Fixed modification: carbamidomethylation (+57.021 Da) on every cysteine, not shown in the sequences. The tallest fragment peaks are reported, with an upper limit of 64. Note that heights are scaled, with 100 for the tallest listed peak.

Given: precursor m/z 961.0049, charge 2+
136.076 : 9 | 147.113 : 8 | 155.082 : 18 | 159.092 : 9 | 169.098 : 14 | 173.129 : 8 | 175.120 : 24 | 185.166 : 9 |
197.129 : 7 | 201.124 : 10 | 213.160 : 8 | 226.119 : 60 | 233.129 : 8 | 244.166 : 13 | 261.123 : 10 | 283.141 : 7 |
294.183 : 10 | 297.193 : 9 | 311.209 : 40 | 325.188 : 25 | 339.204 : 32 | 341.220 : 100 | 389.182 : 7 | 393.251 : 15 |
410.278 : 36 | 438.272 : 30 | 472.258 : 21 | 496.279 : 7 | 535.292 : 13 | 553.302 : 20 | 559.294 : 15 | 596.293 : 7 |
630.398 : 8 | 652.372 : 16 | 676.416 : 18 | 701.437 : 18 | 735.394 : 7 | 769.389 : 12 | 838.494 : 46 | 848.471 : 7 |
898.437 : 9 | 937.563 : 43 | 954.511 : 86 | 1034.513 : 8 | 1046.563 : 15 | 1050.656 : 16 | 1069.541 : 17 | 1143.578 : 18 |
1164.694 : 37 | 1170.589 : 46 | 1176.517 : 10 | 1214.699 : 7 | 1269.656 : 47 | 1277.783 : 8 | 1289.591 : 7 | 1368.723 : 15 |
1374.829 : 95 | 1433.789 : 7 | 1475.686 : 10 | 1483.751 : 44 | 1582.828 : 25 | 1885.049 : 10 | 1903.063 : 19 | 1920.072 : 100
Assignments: y1 +K = 147.113, y2 +P = 244.166, y3 +P = 341.220, y4 +M = 472.258, y5 +S = 559.294, y9 = 954.511, y10 +D = 1069.541, y11 +T = 1170.589, y12 +V = 1269.656, y13 +V = 1368.723, y14 +D = 1483.751, y15 +V = 1582.828, b2 +GP = 155.082, b3 +A = 226.119, b4 +L = 339.204, b5 +V = 438.272, b6 +D = 553.302, b7 +V = 652.372, b6-H2O = 535.292, b11-H2O = 1046.563, a4 = 311.209, a5 = 410.278, int PA = 169.098, int VT-CO = 173.129, int LV-CO = 185.166, int VT = 201.124, int LV = 213.160, int PNA = 283.141, int PALVD = 496.279
Assignment: GPALVDVVTDPNALSMPPK - confident, 99%
Molecular formula: C85H141N21O27S
Calculated monoisotopic mass: 1920.0026 Da
Explained intensity: 54%
Cleavages seen: 14 of 18
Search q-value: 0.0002
Taxon: Streptomyces rimosus
Neutral mass: 1919.995 Da
Order taken from the database: G1-P2, P11-L14

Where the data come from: Material from Streptomyces rimosus subsp. rimosus was analysed. The sample: material: cells. Protease used: trypsin. Run on Q Exactive HF. Charge deconvolution was applied to those fragments whose charge was readable.